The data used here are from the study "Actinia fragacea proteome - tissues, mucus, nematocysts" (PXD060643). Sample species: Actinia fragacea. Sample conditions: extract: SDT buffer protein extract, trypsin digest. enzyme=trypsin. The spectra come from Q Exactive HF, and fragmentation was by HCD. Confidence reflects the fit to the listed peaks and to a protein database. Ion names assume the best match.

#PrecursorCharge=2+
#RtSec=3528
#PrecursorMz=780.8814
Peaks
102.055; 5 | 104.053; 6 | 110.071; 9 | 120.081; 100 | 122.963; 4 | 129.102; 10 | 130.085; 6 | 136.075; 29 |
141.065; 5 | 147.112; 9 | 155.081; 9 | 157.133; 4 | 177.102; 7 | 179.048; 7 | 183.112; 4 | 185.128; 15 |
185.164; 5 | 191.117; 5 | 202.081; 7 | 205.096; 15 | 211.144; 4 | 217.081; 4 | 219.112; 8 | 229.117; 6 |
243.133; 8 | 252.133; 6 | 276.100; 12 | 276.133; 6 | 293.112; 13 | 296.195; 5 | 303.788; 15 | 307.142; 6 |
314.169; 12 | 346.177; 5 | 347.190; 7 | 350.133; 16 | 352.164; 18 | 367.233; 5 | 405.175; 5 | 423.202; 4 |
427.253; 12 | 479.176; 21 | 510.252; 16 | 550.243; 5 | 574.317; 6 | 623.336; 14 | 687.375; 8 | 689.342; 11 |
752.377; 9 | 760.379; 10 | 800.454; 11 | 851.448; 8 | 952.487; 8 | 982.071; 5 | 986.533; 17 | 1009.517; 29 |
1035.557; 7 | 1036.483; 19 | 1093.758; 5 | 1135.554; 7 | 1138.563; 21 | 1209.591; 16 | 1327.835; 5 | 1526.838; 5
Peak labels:
mz,ion
147.11,y1
347.19,y3
510.25,y4
623.34,y5
752.38,y6
851.45,y7
952.49,y8
1009.52,y9
1138.56,y10
1209.59,y11
205.10,b2
352.16,b3
423.20,b4
129.10,y1-18
130.09,y1-17
177.10,a2
191.12,internal-FA-28
219.11,internal-FA
229.12,internal-VE
243.13,internal-EL
276.13,internal-GFA
405.18,internal-GFAE
102.06,imm E
120.08,imm F
136.08,imm Y
Potential peptides:
1. FGFAEGTVELYAEK [near certain, 99%]
Modified residues: none
Elemental formula: C73H105N15O23
Calculated monoisotopic mass: 1559.7508 Da
Bonds covered: 11 of 13
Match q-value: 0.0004
Precursor neutral mass: 1559.748 Da